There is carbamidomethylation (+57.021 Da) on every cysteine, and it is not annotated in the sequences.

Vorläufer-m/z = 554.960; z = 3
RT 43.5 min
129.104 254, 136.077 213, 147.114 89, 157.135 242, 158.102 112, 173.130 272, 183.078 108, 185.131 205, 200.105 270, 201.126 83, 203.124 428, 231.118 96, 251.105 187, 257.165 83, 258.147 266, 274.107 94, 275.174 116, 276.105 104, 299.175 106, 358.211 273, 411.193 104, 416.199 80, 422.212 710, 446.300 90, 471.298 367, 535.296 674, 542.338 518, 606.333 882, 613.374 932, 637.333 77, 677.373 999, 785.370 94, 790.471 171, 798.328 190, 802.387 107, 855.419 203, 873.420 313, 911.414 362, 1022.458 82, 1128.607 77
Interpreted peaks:
  147.114 y1+
  275.174 y2+
  422.212 y3+
  535.296 y4+
  606.333 y5+
  677.373 y6+
  231.118 b2+
  416.199 b4+
  802.387 b8+
  873.420 b9+
  129.104 y1-H2O+
  257.165 y2-H2O+
  258.147 y2-NH3+
  358.211 y3-CH4SO+
  471.298 y4-CH4SO+
  542.338 y5-CH4SO+
  613.374 y6-CH4SO+
  785.370 b8-NH3+
  855.419 b9-H2O+
  203.124 a2+
  157.135 internal-AI-CO
  173.130 internal-LS-CO
  185.131 internal-AI
  201.126 internal-LS
  274.107 internal-SEG
  276.105 internal-M(ox)Q
  299.175 internal-GQL
Top candidate: MVGQLSEGAIAAIM(ox)QK
Confidence: 99%
Lower-ranked matches: n/a
Mods: oxidation on M14
Theoretical neutral mass: 1661.8481 Da
Matched intensity: 81%
Bond coverage: 10 of 15
Measured neutral mass: 1661.858 Da

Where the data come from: Sample from Homo sapiens. Proteins were subjected to digestion with trypsin. Fragmentation used: HCD.